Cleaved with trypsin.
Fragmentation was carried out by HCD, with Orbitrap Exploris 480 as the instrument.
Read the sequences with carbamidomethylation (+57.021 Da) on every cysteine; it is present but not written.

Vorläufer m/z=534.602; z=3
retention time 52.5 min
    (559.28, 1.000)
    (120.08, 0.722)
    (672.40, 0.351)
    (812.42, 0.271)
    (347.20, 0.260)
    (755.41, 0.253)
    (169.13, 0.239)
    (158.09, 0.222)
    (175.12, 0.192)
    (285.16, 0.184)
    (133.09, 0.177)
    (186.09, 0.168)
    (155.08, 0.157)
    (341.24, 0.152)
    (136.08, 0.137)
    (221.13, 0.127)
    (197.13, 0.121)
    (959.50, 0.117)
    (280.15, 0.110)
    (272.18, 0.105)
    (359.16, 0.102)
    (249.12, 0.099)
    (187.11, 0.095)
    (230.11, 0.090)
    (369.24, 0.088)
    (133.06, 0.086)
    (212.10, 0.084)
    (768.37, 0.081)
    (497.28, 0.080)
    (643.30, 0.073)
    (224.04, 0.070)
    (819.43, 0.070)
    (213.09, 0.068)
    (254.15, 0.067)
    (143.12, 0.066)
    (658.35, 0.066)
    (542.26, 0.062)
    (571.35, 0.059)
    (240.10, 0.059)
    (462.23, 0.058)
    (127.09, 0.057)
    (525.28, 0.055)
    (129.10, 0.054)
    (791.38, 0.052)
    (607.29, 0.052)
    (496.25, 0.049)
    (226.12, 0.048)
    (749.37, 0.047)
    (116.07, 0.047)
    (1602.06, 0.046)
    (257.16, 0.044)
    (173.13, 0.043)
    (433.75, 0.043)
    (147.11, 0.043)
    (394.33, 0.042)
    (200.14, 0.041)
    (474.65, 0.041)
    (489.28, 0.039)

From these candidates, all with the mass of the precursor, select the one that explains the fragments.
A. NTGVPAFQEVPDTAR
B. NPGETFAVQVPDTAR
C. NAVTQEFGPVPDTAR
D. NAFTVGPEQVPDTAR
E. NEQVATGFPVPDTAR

Answer: C (NAVTQEFGPVPDTAR).

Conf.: 0.99
Fragment annotation: 559.28 y5; 120.08 imm F; 812.42 y8; 347.20 y3; 755.41 y7; 169.13 int(PV-CO); 158.09 a2; 175.12 y1; 285.16 b3; 186.09 b2; 155.08 int(GP); 197.13 int(PV); 959.50 y9; 280.15 y5^2; 359.16 int(TQE); 230.11 int(TQ); 212.10 int(TQ-H2O); 643.30 b6; 213.09 int(PD); 254.15 int(GPV); 658.35 y6; 542.26 y5-NH3; 462.23 y4; 127.09 int(GP-CO); 496.25 b5-H2O; 257.16 a3